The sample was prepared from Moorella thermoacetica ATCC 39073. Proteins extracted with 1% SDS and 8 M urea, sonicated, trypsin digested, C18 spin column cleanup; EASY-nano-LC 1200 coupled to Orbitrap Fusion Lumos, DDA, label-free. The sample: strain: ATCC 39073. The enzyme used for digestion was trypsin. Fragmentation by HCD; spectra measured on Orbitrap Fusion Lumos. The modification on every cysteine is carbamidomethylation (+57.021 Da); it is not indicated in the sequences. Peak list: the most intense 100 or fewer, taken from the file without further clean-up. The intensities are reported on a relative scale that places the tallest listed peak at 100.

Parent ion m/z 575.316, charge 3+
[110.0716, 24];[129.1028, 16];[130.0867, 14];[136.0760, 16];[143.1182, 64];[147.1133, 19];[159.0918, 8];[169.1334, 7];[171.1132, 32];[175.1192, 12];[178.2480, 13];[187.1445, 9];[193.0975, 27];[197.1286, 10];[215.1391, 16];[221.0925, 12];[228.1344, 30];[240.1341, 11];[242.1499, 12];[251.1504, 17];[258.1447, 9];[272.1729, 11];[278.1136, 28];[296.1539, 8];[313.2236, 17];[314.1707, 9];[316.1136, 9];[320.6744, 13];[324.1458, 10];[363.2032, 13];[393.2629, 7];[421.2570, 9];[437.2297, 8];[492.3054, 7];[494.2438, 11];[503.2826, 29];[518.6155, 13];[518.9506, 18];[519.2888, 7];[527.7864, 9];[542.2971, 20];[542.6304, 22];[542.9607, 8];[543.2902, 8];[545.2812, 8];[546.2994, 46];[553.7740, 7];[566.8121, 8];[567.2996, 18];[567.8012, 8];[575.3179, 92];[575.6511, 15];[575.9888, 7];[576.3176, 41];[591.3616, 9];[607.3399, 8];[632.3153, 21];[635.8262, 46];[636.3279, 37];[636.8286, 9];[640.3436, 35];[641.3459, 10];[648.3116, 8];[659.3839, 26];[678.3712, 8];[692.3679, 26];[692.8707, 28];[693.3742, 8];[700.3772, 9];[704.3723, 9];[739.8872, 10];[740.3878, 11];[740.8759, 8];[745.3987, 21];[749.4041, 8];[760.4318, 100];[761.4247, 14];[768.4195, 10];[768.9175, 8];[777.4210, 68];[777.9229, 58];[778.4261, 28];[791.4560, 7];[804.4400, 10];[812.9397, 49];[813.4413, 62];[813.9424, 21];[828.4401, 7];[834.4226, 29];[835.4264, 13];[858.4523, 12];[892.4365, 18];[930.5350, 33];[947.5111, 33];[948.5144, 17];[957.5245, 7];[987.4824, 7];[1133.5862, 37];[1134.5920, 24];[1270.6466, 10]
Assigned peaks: 147.11 = y1 +K | 503.28 = y5 | 640.34 = y6 +H | 320.67 = y6 2+ | 834.42 = y8 +GH | 947.51 = y9 +L | 1133.59 = y10 +W | 567.30 = y10 2+ | 1270.65 = y11 +H | 635.83 = y11 2+ | 692.37 = y12 2+ +L | 777.42 = y14 2+ +GI | 518.62 = y14 3+ | 812.94 = y15 2+ +A | 542.30 = y15 3+ | 171.11 = b2 +VA | 228.13 = b3 +G | 591.36 = b6 +ILH | 129.10 = y1-H2O | 130.09 = y1-NH3 | 258.14 = y2-H2O | 768.42 = y14-H2O 2+ | 143.12 = a2 | 575.32 = p 3+ | 242.15 = internal AGI | 251.15 = internal LH | 324.15 = internal HW | 421.26 = internal GILH | 437.23 = internal LHW | 110.07 = immonium H | 159.09 = immonium W | 518.95 = y14 3+ M+1 | 519.29 = y14 3+ M+2 | 542.63 = y15 3+ M+1 | 542.96 = y15 3+ M+2 | 543.29 = y15 3+ M+3 | 567.80 = y10 2+ M+1 | 575.65 = p 3+ M+1 | 575.99 = p 3+ M+2 | 636.33 = y11 2+ M+1 | 636.83 = y11 2+ M+2 | 641.35 = y6 M+1 | 692.87 = y12 2+ M+1 | 693.37 = y12 2+ M+2 | 768.92 = y14-H2O 2+ M+1 | 777.92 = y14 2+ M+1 | 778.43 = y14 2+ M+2 | 813.44 = y15 2+ M+1 | 813.94 = y15 2+ M+2 | 835.43 = y8 M+1 | 948.51 = y9 M+1 | 1134.59 = y10 M+1
Best match: VAGILHWLGHHGGLEK
Estimated probability: 0.99
Runners-up: none close
Elemental formula: C80H122N24O19 | Matched intensity: 63% | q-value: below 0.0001 | Observed mass: 1722.926 Da | Order taken from the database: G9-H10, G12-E15
Probably mixed in: GYGITLGNSLR, 2+, precursor 575.81. Ions: 175.12 = y1 | 221.09 = b2 | 278.11 = b3 | 546.30 = y5 | 659.38 = y6 | 760.43 = y7 | 930.54 = y9